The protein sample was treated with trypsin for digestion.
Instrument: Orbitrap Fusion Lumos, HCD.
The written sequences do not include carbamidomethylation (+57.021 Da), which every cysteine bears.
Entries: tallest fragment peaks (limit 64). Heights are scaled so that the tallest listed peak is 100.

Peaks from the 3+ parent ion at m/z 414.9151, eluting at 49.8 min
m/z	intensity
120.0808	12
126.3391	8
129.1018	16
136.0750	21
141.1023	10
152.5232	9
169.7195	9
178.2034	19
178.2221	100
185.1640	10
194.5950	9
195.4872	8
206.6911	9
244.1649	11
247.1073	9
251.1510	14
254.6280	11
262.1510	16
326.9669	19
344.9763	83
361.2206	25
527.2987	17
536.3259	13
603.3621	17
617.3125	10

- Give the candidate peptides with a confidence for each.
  {"HLYLIK[+114.0429]VSR": "99%"}

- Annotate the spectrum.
  136.0750 → immonium Y
251.1510 → b2
262.1510 → y2
361.2206 → y3
527.2987 → b4
603.3621 → y4

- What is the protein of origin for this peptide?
  General transcription factor 3C polypeptide 3 (GTF3C3, Q9Y5Q9), residues 585 to 593.

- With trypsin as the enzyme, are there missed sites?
  No, none.

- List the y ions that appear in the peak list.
  y2, y3 and y4.

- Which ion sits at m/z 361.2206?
  The peak at m/z 361.2206 comes from y3, that is, the last 3 residues (VSR), charge 1+.